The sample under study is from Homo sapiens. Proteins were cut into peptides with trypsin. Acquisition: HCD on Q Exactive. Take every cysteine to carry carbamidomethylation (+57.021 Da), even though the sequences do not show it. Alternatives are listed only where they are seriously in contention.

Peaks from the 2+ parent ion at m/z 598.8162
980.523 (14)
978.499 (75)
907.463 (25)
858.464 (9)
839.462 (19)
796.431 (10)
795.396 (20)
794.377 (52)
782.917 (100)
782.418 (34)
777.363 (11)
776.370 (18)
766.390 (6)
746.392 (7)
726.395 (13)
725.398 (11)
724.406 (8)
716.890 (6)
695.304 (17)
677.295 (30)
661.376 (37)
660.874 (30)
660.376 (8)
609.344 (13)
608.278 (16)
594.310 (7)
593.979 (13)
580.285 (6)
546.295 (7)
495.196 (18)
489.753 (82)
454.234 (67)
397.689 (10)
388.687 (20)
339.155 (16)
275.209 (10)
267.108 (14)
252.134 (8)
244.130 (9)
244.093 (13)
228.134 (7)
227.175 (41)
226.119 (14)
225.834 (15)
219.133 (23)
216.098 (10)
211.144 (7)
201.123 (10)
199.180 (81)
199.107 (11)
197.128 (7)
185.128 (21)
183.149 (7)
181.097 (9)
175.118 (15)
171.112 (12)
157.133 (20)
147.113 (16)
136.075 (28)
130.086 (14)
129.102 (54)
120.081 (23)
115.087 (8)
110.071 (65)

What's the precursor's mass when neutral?
Using (m/z − 1.00728) × 2, the mass is 1195.618 Da.

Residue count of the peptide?
11 residues.

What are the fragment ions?
m/z 219.133: y2 +IS
m/z 267.108: b2 +HE
m/z 495.196: b4 +NN
m/z 608.278: b5 +L
m/z 695.304: b6 +S
m/z 794.377: b7 +V
m/z 397.689: b7++
m/z 907.463: b8 +L
m/z 454.234: b8++
m/z 978.499: b9 +A
m/z 489.753: b9++
m/z 546.295: b10++ +I
m/z 201.123: y2-H2O
m/z 677.295: b6-H2O
m/z 339.155: b6-H2O++
m/z 776.370: b7-H2O
m/z 388.687: b7-H2O++
m/z 580.285: a5
m/z 157.133: LA-CO internal
m/z 185.128: LA internal
m/z 216.098: EN-CO internal
m/z 228.134: NL internal
m/z 244.093: EN internal
m/z 110.071: H immonium

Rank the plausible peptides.
- HENNLSVLAIS 99%

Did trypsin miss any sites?
No.

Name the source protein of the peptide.
AT-rich interactive domain-containing protein 2 (ARID2, Q68CP9), residues 1793 to 1803.

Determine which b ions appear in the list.
b2, b4, b5, b6, b7, b8, b9 and b10.